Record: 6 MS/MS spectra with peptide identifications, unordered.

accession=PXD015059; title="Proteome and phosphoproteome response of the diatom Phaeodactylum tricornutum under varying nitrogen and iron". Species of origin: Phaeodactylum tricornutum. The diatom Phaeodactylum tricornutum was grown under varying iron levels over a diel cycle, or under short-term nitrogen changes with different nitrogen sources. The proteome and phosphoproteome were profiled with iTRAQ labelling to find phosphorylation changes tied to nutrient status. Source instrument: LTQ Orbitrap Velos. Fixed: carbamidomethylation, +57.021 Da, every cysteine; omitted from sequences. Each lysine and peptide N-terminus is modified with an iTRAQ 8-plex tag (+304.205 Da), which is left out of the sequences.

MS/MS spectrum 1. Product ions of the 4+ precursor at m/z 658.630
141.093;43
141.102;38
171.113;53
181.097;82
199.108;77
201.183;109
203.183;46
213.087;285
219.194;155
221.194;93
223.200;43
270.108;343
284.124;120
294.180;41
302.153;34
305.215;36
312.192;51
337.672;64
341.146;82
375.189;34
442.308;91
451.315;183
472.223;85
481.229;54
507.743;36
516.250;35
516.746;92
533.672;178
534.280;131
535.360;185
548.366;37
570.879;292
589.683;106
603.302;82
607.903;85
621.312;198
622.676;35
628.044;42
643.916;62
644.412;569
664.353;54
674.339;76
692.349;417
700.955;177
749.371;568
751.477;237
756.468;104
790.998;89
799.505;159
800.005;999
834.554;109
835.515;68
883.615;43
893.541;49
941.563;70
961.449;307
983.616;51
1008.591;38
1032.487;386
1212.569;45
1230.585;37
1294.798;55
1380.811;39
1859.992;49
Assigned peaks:
- y_1, 451.315
- y_2, 883.615
- y_2^2, 442.308
- y_4^2, 535.360
- y_5^2, 570.879
- y_6^2, 644.412
- y_7^2, 700.955
- y_8^2, 751.477
- y_9^2, 800.005
- y_9^3, 533.672
- y_10^2, 835.515
- y_12^2, 941.563
- y_12^3, 628.044
- b_3, 534.280
- b_4, 621.312
- b_5, 692.349
- b_6, 749.371
- b_8, 961.449
- b_9, 1032.487
- b_11, 1230.585
- y_9-18^2, 790.998
- b_4-18, 603.302
- b_5-18, 674.339
- b_11-18, 1212.569
- a_5, 664.353
- internal PT-28, 171.113
- internal PT-18, 181.097
- internal PT, 199.108
- internal PD, 213.087
- internal GPD, 270.108
- internal PDA, 284.124
- internal PTI-18, 294.180
- internal PTI, 312.192
- internal AGPD, 341.146
- whole tag, 305.215
Leading candidate: GGDSAGPDAPTIFASVKK isolated at M+1 - almost certain, 99%
PTMs: only the fixed ones; Elemental formula: C96[13C]21H192N29[15N]3O35; Intensity explained: 78%; Measured neutral mass: 2630.491 Da (M+1 peak)

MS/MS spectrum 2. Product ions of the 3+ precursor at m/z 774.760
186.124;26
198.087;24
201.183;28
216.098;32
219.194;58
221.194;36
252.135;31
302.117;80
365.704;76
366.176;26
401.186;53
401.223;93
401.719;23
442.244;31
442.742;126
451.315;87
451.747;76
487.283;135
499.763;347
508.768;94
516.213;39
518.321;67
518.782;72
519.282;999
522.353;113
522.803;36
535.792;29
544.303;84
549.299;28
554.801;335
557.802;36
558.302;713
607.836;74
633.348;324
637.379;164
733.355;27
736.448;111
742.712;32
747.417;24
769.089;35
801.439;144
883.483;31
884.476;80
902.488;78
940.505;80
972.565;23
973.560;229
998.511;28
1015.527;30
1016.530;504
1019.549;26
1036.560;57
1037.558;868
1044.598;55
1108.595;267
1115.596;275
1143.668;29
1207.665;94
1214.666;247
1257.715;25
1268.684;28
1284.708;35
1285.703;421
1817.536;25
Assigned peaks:
- y_1, 451.315
- y_2, 522.353
- y_3, 637.379
- y_4, 736.448
- y_5, 883.483
- y_5^2, 442.244
- y_6, 940.505
- y_7, 1037.558
- y_7^2, 519.282
- y_8, 1108.595
- y_8^2, 554.801
- y_9, 1207.665
- b_2, 518.321
- b_3, 633.348
- b_5, 801.439
- b_6, 902.488
- b_7, 1016.530
- b_8, 1115.596
- b_9, 1214.666
- b_10, 1285.703
- y_7-64, 973.560
- y_7-18, 1019.549
- y_7-64^2, 487.283
- y_8-64, 1044.598
- y_8-64^2, 522.803
- y_9-64, 1143.668
- b_6-18, 884.476
- b_7-18, 998.511
- b_10-17, 1268.684
- a_10, 1257.715
- internal TN-18, 198.087
- internal TN, 216.098
- internal PGM[Oxidation], 302.117
- internal PGM[Oxidation]V, 401.186
- internal PGM[Oxidation]VD, 516.213
Leading candidate: NVDPATNVVAPGM[Oxidation]VDAK - almost certain, 99%
PTMs: oxidation on M13; Elemental formula: C86[13C]14H168N26[15N]2O32S; Intensity explained: 72%; Measured neutral mass: 2321.258 Da

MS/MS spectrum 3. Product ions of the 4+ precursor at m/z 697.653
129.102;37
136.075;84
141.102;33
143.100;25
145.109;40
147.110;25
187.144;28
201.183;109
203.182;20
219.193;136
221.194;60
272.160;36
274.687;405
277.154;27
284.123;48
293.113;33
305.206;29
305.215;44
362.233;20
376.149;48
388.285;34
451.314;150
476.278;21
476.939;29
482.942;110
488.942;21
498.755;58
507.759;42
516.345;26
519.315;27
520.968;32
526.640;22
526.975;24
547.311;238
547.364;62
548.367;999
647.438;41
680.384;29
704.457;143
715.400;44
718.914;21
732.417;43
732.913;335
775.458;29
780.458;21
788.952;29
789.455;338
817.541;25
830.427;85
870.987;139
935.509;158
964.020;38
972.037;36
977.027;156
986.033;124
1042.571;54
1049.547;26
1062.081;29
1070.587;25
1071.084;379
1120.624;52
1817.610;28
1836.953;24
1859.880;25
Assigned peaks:
- y_1, 451.314
- y_2, 548.367
- y_2^2, 274.687
- y_3, 647.438
- y_4, 704.457
- y_5, 817.541
- b_1, 362.233
- b_3, 476.278
- b_4, 547.311
- b_6, 715.400
- b_7, 830.427
- b_10^2, 732.913
- b_11^2, 789.455
- b_12^2, 870.987
- b_13^2, 935.509
- b_14^2, 986.033
- b_15^2, 1042.571
- b_16^2, 1071.084
- b_17^2, 1120.624
- b_14-18^2, 977.027
- b_16-18^2, 1062.081
- a_4, 519.315
- internal TLG, 272.160
- internal LY, 277.154
- internal PAD, 284.123
- internal YE, 293.113
- imm Y, 136.075
- whole tag, 305.215
Leading candidate: GGGAPADTTKLYETLGVPK - almost certain, 99%
PTMs: only the fixed ones; Elemental formula: C104[13C]21H207N30[15N]3O37; Intensity explained: 75%; Measured neutral mass: 2786.583 Da

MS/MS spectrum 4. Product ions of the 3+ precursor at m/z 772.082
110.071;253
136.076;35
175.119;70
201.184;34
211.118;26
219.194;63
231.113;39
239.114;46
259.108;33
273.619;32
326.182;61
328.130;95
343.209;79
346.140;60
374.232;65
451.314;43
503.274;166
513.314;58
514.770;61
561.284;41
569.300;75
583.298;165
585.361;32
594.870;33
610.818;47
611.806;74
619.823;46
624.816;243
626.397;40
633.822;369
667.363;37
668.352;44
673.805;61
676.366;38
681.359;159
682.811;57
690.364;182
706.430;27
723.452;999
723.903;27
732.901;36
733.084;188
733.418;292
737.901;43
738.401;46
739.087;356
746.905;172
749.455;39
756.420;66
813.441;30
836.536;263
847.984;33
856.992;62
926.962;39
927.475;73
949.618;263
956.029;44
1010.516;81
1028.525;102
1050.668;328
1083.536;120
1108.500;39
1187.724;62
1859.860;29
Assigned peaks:
- y_1, 175.119
- y_3, 343.209
- y_5, 513.314
- y_6, 626.397
- y_7, 723.452
- y_8, 836.536
- y_9, 949.618
- y_10, 1050.668
- y_11, 1187.724
- y_17^2, 856.992
- b_10^2, 682.811
- y_3-17, 326.182
- y_7-17, 706.430
- y_11-18^2, 585.361
- y_17-18^2, 847.984
- b_2-98, 503.274
- b_5-98, 756.420
- b_6-98, 813.441
- b_7-98, 927.475
- b_8-98, 1028.525
- b_8-18, 1108.500
- b_9-98^2, 583.298
- b_10-98^2, 633.822
- b_10-18^2, 673.805
- b_11-98^2, 690.364
- b_12-98^2, 746.905
- parent-98^3, 739.087
- internal TH-28, 211.118
- internal TH, 239.114
- imm H, 110.071
Leading candidate: S[Phospho]EPGVGNTHTLLPLGIPAR isolated at M+1 - almost certain, 99%
PTMs: phosphorylation on S1; Elemental formula: C92[13C]7H166N28[15N]O32P; Intensity explained: 66%; Measured neutral mass: 2313.224 Da (M+1 peak)

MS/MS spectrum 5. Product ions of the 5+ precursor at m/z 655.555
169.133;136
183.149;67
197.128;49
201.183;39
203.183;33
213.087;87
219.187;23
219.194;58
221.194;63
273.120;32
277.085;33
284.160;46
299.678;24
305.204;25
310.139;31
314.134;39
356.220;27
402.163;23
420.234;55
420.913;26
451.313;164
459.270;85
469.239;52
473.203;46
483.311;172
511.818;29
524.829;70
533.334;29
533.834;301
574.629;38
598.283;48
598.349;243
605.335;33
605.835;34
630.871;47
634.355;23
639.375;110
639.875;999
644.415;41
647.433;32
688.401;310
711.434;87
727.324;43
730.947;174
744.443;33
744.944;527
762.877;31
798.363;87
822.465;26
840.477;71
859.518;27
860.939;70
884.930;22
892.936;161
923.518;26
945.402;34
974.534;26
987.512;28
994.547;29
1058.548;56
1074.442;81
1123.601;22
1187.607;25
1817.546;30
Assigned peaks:
- y_1, 451.313
- y_2, 598.349
- y_2^2, 299.678
- y_3, 711.434
- y_3^2, 356.220
- y_4, 840.477
- y_5, 987.512
- y_6, 1058.548
- y_7, 1187.607
- y_13^2, 892.936
- b_1, 420.234
- b_3^2, 483.311
- b_4^2, 533.834
- b_6^2, 639.875
- b_7^2, 688.401
- b_8^2, 744.944
- y_3-64, 647.433
- y_4-18, 822.465
- y_5-64, 923.518
- y_6-64, 994.547
- y_7-64, 1123.601
- y_13-64^2, 860.939
- b_4-18^2, 524.829
- b_6-18^2, 630.871
- internal PV-28, 169.133
- internal PV, 197.128
- internal PD, 213.087
- internal SGQ, 273.120
- internal M[Oxidation]E, 277.085
- internal PVS, 284.160
- internal PDP, 310.139
- internal TPD, 314.134
- internal SGQE, 402.163
- internal PVSGQ, 469.239
- internal PVSGQE, 598.283
Leading candidate: DIKTPDPIPVSGQEEAM[Oxidation]ELM[Oxidation]K isolated at M+1 - almost certain, 98%
PTMs: oxidation on M17 and oxidation on M20; Elemental formula: C121[13C]21H238N33[15N]3O46S2; Intensity explained: 75%; Measured neutral mass: 3272.739 Da (M+1 peak)

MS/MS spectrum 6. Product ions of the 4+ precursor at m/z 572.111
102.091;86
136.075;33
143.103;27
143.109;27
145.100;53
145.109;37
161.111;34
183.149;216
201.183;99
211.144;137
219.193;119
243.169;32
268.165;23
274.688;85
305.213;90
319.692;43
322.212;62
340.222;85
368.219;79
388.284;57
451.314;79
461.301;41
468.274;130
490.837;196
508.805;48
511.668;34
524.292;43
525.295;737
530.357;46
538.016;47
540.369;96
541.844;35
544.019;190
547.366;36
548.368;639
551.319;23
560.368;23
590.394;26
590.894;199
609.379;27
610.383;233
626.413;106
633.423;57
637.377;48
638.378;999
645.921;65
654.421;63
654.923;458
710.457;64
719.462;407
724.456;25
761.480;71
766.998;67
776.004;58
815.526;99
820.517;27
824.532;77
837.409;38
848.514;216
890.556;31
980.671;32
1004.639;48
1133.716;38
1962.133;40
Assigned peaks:
- y_1, 451.314
- y_2, 548.368
- y_2^2, 274.688
- y_3, 980.671
- y_3^2, 490.837
- y_4^2, 540.369
- y_5^2, 590.894
- y_6^2, 626.413
- y_7^2, 654.923
- y_10^2, 824.532
- b_1, 468.274
- b_2, 525.295
- b_3, 638.378
- y_2-18, 530.357
- y_7-18^2, 645.921
- y_10-18^2, 815.526
- a_3, 610.383
- internal IP[Oxidation]L, 340.222
- internal TVK, 633.423
- imm Y, 136.075
- whole tag, 305.213
Leading candidate: YGIP[Oxidation]LLGATVKPK - almost certain, 99%
PTMs: oxidation on P4; Elemental formula: C86[13C]21H181N24[15N]3O26; Intensity explained: 61%; Measured neutral mass: 2284.415 Da